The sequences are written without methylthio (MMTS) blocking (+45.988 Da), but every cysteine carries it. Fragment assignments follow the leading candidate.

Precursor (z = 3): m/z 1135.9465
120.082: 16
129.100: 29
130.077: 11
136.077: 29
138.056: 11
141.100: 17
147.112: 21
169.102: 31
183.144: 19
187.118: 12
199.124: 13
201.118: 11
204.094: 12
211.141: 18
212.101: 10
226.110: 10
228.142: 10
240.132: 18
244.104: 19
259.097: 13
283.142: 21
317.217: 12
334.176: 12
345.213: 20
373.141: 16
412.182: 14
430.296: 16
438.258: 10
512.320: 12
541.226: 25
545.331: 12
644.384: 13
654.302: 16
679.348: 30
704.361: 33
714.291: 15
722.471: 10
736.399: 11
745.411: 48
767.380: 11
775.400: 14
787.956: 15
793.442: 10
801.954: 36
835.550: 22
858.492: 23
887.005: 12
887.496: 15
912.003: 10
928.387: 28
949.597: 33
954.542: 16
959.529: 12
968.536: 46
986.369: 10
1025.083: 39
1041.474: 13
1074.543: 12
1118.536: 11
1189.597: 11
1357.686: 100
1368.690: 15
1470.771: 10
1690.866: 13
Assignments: {"y1 +K": 147.112, "y3 +AV": 317.217, "y4 +I": 430.296, "y5 +D": 545.331, "y11": 1189.597, "y13 +PA": 1357.686, "y13^2+": 679.348, "y14 +I": 1470.771, "y16 +GY": 1690.866, "b6": 722.471, "b7 +I": 835.550, "b8 +N": 949.597, "b13^2+": 745.411, "b14^2+ +I": 801.954, "b15^2+ +I": 858.492, "b16^2+ +G": 887.005, "b17^2+ +Y": 968.536, "b18^2+ +I": 1025.083, "b13-H2O^2+": 736.399, "b14-NH3^2+": 793.442, "b17-H2O^2+": 959.529, "internal NPA": 283.142, "internal IGY": 334.176, "internal PANE": 412.182, "internal PANEE": 541.226, "immonium Y": 136.077}
What it could be:
1. KNRLPIINPANEEIIGYIPAATEEDVDIAVK [0.99]
Formula: C152H249N39O49
Intensity explained: 52%
Bonds covered: 14 of 30
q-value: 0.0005
Stretches of unproven order: K1-I6, P9-E13, P19-A20, A21-V26, A29-V30

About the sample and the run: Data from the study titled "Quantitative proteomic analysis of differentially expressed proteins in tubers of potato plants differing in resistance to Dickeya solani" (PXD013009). Sample organism: Solanum tuberosum. The study compares tuber proteomes of potato cultivars and diploid Solanum hybrid clones that are highly resistant or susceptible to the soft-rot bacterium Dickeya solani. Tubers were wounded and inoculated with bacteria, mock-inoculated with water, or left intact, and sampled 8 hours later for label-free proteomics. Experimental condition: material: tuber tissue. Protein digestion was performed with trypsin. Spectra from Q Exactive.